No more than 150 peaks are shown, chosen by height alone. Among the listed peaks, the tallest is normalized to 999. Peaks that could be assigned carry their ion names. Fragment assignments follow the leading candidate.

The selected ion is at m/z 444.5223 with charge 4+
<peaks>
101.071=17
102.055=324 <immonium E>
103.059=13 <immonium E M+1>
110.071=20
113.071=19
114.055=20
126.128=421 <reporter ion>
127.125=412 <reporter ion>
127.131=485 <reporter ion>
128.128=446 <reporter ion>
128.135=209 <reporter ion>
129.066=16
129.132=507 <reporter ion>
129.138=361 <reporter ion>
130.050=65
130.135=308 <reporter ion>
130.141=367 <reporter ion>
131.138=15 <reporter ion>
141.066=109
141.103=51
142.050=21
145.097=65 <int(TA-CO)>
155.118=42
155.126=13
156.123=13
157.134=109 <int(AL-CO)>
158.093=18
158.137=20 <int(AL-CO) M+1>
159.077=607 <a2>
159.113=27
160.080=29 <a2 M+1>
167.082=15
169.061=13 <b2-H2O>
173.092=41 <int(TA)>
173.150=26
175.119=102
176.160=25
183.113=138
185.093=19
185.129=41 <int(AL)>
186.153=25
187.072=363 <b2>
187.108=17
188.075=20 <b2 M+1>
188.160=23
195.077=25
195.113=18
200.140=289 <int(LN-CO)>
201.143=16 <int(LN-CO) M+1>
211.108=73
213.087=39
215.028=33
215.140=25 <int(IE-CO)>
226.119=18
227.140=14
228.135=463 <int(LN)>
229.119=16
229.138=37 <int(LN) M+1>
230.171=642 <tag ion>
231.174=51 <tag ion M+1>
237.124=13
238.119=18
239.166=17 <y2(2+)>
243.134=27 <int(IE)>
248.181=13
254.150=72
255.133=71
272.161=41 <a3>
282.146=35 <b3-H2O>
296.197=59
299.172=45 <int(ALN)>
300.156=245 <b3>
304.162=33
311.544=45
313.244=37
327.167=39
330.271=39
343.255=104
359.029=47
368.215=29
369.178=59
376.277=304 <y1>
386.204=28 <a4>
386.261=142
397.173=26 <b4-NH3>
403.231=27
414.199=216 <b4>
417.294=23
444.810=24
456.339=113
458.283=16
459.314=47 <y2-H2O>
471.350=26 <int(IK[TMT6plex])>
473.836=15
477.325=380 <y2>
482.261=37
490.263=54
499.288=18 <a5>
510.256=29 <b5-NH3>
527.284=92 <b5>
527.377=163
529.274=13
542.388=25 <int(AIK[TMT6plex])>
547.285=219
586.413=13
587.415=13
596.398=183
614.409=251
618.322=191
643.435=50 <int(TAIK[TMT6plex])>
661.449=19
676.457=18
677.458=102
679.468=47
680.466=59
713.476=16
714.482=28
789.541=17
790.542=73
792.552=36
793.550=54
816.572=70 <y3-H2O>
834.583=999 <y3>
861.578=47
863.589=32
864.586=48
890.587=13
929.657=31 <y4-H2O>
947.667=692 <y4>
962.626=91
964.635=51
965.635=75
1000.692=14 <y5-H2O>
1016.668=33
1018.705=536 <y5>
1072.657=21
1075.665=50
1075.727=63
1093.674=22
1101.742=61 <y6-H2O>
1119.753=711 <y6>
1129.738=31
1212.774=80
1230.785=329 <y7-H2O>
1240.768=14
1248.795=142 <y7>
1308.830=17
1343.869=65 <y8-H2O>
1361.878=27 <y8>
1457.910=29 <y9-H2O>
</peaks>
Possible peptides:
1) DALNIETAIK[TMT6plex]TK[TMT6plex]	confident
Modifications: a TMT 6/10/11-plex tag on K10 and a TMT 6/10/11-plex tag on K12
Chemical formula: C73[13C]8H141N17[15N]2O24
Error: -0.3 ppm
Share of listed intensity explained: 73%
Bonds covered: 10 of 11
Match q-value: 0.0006
Measured neutral mass: 1774.060 Da
Order not shown by the fragments: D1-A2

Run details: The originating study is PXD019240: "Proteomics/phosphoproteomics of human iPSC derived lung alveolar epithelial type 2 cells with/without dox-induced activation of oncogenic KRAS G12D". Material from Homo sapiens was analysed. Sample conditions: strain: iPSC line with NKX2-1 GFP and SFTPC tdTomato reporters; material: iPSC-derived alveolar epithelial type 2 cells; genotype: doxycycline-inducible KRAS G12D in AAVS1; extract: whole proteome; tmt mix: doxycycline vs vehicle. Digestion of the proteins employed trypsin. Acquisition instrument: Q Exactive HF-X. Charge deconvolution was applied to those fragments whose charge was readable.